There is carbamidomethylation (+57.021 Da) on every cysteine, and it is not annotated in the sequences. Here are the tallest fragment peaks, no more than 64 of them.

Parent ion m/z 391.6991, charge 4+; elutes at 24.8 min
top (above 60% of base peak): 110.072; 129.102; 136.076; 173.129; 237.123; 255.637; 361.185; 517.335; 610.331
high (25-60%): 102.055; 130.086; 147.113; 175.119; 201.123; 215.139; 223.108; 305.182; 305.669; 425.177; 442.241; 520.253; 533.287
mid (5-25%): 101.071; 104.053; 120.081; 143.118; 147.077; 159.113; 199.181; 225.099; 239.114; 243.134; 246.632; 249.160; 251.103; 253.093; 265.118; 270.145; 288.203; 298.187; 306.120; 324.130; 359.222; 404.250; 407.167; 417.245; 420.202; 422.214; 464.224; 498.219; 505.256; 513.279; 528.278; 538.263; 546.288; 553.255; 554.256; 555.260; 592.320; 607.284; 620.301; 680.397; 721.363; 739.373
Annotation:
y1 +K	147.113
y3 +SA	305.182
y4 +H	442.241
y5 +A	513.279
y6 +P	610.331
y6(2+)	305.669
y7 +E	739.373
b3 +ADH	324.130
b4 +T	425.177
b5 +L	538.263
y1-H2O	129.102
y1-NH3	130.086
y2-NH3	201.123
y6-H2O	592.320
y7-H2O	721.363
y7-H2O(2+)	361.185
y10-NH3(2+)	505.256
b3-H2O	306.120
b4-H2O	407.167
b5-H2O	520.253
b6-H2O	607.284
internal-PAHSA	464.224
E immonium	102.055
H immonium	110.072
Interpretation: ADHTLSSLEPAHSAK
Confidence: 99%
Mods: none
Chemical formula: C66H106N20O24
Calculated monoisotopic mass: 1562.7689 Da
Share of listed intensity explained: 44%
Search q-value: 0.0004
Protein match: BRO1 domain-containing protein BROX (Brox, Q8K2Q7)
Stretches of unproven order: A1-H3, S6-L8, S13-A14

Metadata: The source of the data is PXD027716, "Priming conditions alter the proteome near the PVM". Organism(s): Mus musculus. The sample: strain: T. gondii ME49 expressing GFP and luciferase; material: bone marrow-derived dendritic cells; treatment: Toxoplasma gondii infection; time: 2 h post-infection. Proteolysis: trypsin. Which instrument and fragmentation? Q Exactive HF and HCD.